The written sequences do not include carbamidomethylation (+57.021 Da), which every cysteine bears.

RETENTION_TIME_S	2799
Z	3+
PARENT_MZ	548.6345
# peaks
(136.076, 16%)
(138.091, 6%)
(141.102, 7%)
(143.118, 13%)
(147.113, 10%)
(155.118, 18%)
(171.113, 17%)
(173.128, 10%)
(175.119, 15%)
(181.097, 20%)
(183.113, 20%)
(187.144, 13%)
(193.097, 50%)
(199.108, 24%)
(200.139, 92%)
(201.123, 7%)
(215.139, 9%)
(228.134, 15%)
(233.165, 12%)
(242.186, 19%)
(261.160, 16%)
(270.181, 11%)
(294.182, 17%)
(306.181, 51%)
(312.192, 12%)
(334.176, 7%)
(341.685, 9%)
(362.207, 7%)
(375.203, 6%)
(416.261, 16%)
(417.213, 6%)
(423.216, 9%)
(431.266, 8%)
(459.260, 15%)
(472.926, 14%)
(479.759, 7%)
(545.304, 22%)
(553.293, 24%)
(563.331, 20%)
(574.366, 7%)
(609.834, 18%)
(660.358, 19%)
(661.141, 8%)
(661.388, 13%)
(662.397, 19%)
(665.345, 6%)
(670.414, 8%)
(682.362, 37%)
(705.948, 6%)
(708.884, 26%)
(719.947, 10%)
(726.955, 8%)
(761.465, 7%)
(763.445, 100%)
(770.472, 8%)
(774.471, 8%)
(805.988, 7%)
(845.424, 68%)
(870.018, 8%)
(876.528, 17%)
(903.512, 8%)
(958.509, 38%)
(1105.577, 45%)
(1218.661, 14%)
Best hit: NLPTIFIYHEGALR (almost certain)
Modified residues: none | Precursor mass error: -0.9 ppm | Explained intensity: 56% | Backbone bonds with an ion: 10 of 13 | Measured neutral mass: 1642.882 Da | Residues whose order the peaks leave open: N1-L2, G11-L13
Explained peaks:
| m/z | ion |
|---|---|
| 200.139 | a2 |
| 845.424 | y7 |
| 1105.577 | y9 |
| 958.509 | y8 |
| 682.362 | y6 |
| 708.884 | y12++ |
| 199.108 | internal-PT |
| 553.293 | y9++ |
| 545.304 | y5 |
| 181.097 | internal-PT-H2O |
| 660.358 | y11++ |
| 609.834 | y10++ |
| 171.113 | internal-PT-CO |
| 294.182 | internal-LPT-H2O |
| 261.160 | internal-IF |
| 416.261 | y4 |
| 136.076 | imm(Y) |
| 228.134 | b2 |
| 459.260 | internal-PTIF |
| 175.119 | y1 |
| 1218.661 | y10 |
| 472.926 | y12+++ |
| 187.144 | internal-TI-CO |
| 312.192 | internal-LPT |
| 233.165 | internal-IF-CO |
| 423.216 | y7++ |
| 215.139 | internal-TI |
| 341.685 | y6++ |
| 362.207 | internal-TIF |
| 479.759 | y8++ |

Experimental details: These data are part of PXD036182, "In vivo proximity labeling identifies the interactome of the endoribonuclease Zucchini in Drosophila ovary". The specimen is from Drosophila melanogaster. Recorded for this sample: material: ovary; genotype: transgenic Zucchini-TurboID; treatment: bait: Zucchini-TurboID; extract: streptavidin-enriched biotinylated peptides. Cleavage enzyme: trypsin. Instrument and fragmentation method: Orbitrap Eclipse, HCD.